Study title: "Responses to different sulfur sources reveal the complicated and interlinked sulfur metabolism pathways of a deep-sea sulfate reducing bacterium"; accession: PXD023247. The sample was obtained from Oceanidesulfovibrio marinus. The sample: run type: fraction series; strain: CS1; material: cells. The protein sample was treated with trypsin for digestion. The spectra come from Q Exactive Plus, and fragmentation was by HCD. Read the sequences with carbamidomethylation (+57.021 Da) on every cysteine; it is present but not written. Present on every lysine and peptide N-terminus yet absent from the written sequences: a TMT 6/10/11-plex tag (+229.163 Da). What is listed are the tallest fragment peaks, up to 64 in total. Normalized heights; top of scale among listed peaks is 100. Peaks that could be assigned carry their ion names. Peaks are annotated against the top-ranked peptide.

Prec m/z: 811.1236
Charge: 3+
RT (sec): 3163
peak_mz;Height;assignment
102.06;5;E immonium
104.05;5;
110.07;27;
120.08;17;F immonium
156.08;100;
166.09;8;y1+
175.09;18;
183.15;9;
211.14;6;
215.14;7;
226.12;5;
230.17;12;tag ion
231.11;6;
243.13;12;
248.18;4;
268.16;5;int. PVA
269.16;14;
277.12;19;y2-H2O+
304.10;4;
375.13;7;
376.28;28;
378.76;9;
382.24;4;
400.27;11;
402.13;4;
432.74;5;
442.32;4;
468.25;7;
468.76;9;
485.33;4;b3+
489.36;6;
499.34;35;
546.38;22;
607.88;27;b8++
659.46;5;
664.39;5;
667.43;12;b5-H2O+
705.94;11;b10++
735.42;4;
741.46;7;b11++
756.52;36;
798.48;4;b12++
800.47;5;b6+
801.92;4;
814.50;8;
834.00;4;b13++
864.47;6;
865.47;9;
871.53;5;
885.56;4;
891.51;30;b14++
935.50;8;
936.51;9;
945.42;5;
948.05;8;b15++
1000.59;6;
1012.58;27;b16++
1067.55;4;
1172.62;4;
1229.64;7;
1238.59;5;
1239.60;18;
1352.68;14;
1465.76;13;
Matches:
1. GVVLSDGKPVANADLEIEF, 99%
Elemental formula: C104[13C]8H181N23[15N]2O34
Error: +3.2 ppm
Bonds covered: 11 of 18
Protein match: DUF4198 domain-containing protein (DQK91_18590, A0A6P1ZCS2)
Location: 175-193
Organism: Oceanidesulfovibrio marinus
Observed mass: 2430.349 Da